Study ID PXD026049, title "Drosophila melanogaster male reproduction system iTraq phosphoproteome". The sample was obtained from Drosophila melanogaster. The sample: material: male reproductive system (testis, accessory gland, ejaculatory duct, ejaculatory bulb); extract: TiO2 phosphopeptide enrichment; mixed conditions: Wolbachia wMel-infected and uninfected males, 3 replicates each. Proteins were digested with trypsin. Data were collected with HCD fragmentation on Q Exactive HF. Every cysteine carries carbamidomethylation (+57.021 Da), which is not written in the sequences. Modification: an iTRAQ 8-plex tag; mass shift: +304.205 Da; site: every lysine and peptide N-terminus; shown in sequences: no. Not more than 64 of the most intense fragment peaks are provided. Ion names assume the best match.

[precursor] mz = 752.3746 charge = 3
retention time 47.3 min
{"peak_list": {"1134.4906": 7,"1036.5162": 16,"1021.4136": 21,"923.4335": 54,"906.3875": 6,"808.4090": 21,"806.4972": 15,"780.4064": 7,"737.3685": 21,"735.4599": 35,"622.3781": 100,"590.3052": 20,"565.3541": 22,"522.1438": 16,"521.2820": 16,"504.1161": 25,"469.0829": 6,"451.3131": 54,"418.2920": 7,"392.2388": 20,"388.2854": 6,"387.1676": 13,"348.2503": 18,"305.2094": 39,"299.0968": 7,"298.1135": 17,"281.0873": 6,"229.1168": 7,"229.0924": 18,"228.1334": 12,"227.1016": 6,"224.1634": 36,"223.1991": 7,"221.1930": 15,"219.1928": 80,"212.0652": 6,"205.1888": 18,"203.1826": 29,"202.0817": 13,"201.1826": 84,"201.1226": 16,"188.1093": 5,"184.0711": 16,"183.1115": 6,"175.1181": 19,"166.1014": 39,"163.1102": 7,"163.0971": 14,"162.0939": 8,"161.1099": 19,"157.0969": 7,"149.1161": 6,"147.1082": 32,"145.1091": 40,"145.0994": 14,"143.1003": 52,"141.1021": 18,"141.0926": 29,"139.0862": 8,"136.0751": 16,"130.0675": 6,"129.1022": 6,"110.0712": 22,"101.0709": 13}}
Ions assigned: 451.3131 = y1+ +K | 565.3541 = y2+ +N | 622.3781 = y3+ +G | 735.4599 = y4+ +L | 806.4972 = y5+ +A | 392.2388 = b1+ +S | 521.2820 = b2+ +E | 906.3875 = b5+ +S[+79.9663]FA | 1021.4136 = b6+ +D | 1134.4906 = b7+ +L | 590.3052 = b3-H3PO4+ | 737.3685 = b4-H3PO4+ | 808.4090 = b5-H3PO4+ | 923.4335 = b6-H3PO4+ | 1036.5162 = b7-H3PO4+ | 305.2094 = cleaved tag
Call: SES[+79.9663]FADLNNSALGNK
Probability: 99%
Chemical formula: C79[13C]14H152N25[15N]2O35P | Monoisotopic mass: 2254.1092 Da | Bonds covered: 10 of 14 | Protein: Kinesin heavy chain 73, isoform E (Khc-73, A0A0B4KFR5) | Measured neutral mass: 2254.102 Da